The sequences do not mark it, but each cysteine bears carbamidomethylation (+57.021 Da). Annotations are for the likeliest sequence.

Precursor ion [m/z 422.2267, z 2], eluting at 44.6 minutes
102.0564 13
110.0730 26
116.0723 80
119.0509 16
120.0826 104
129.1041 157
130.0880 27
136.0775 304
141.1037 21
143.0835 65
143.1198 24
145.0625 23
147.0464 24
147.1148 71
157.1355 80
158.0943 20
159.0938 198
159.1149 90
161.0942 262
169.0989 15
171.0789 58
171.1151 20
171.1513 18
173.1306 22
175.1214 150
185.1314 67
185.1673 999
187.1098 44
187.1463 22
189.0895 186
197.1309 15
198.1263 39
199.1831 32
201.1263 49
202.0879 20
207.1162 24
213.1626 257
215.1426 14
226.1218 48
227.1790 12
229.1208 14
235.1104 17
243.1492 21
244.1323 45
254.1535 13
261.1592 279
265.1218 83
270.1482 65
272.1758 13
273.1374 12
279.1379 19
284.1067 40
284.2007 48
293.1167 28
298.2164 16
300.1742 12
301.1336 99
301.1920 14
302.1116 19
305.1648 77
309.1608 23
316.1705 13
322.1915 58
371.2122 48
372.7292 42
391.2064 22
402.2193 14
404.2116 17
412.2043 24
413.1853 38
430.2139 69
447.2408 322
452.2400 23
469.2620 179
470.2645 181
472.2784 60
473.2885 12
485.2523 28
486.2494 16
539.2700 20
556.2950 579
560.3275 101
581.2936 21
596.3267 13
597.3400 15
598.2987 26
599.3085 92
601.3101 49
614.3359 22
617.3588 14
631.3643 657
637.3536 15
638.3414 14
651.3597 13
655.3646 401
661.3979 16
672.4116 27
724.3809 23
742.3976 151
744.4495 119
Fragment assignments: F immonium = 120.0826; y1-NH3 = 158.0943; a2 = 161.0942; b2-H2O = 171.0789; y1 = 175.1214; b2 = 189.0895; b3-H2O = 270.1482; y2-NH3 = 305.1648; y2 = 322.1915; y3-NH3 = 452.2400; y3 = 469.2620; y4-NH3 = 539.2700; y4 = 556.2950; y5-H2O = 637.3536; y5-NH3 = 638.3414; y5 = 655.3646; y6-H2O = 724.3809; y6 = 742.3976
Leading candidate: TSVSFFR - 99%
PTMs: none | Matched intensity: 29% | Observed mass: 842.439 Da
Another precursor seems to contribute: VIAIWNK/2 at m/z 422.26, with y1 = 147.1148; b2 = 213.1626; y2 = 261.1592; b3 = 284.2007; y3 = 447.2408; y4 = 560.3275; y5 = 631.3643; y6 = 744.4495

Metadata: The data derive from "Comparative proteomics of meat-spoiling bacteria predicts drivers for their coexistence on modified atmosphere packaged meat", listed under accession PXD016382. The proteins underwent trypsin digestion. Fragmentation: HCD; instrument: Q Exactive HF-X.